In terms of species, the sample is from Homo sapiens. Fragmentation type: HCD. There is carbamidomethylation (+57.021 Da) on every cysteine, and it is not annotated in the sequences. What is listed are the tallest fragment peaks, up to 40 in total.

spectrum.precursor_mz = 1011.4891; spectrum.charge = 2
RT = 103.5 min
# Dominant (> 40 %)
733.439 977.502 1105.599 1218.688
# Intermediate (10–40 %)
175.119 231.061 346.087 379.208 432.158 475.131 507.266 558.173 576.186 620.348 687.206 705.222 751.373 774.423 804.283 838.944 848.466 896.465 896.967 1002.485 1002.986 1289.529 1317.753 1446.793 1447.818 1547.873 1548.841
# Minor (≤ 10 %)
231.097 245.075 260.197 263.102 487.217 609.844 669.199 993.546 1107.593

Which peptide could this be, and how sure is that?
DDDETEVLKEDIIQGFR (firm, 99%)

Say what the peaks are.
y1 (175.12) | y3 (379.21) | y4 (507.27) | y5 (620.35) | y6 (733.44) | y7 (848.47) | y8 (977.50) | y9 (1105.60) | y10 (1218.69) | y10^2 (609.84) | y11 (1317.75) | y12 (1446.79) | y13^2 (774.42) | y14^2 (838.94) | y15^2 (896.47) | b2 (231.06) | b3 (346.09) | b4 (475.13) | b5 (576.19) | b6 (705.22) | b7 (804.28) | b11 (1289.53) | b5-18 (558.17) | b6-18 (687.21) | p-18^2 (1002.49) | p-17^2 (1002.99) | internal ET (231.10) | internal DE (245.08) | y15^2+i (896.97)

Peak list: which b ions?
b2, b3, b4, b5, b6, b7 and b11.

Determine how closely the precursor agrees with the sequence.
Calculated m/z 1011.4867 implies an error of +2.3 ppm.